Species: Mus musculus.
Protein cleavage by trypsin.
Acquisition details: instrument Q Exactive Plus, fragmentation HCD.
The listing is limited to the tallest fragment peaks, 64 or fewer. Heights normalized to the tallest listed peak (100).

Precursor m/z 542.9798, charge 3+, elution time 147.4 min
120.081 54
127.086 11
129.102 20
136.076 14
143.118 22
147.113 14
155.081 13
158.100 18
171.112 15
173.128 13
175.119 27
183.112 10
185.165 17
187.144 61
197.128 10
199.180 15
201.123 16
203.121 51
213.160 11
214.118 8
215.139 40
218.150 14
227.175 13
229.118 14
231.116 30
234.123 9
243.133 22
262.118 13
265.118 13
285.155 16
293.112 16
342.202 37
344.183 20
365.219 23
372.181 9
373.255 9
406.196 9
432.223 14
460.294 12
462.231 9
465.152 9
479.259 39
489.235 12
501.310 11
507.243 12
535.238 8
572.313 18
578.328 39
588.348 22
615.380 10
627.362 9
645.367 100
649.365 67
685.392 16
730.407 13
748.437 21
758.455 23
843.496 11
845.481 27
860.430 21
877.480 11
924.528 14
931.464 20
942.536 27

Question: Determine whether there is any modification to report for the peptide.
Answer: None to report.

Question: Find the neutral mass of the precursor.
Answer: The calculation (m/z − 1.00728) × 3 returns 1625.918 Da.

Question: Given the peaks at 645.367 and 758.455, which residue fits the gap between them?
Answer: Difference 113.088, in line with leucine or isoleucine (L/I) (residue mass 113.084).

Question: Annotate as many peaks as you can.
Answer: y1 = 175.119; a2 = 203.121; b2 = 231.116; internal-LLD = 342.202; y3 = 373.255; y4 = 501.310; b5 = 572.313; y5 = 588.348; y6-H2O = 627.362; y6 = 645.367; b6 = 685.392; y14 2+ = 748.437; y7 = 758.455; y8 = 845.481; y9-H2O = 924.528; y9 = 942.536

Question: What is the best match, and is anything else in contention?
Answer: MVLLDLPSIGSQVVR [0.99]

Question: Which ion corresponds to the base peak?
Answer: The peak at m/z 645.367 belongs to y6, i.e. the last 6 residues (GSQVVR), charge 1+.

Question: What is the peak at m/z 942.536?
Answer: That peak, m/z 942.536, is y9: the last 9 residues (PSIGSQVVR), charge 1+.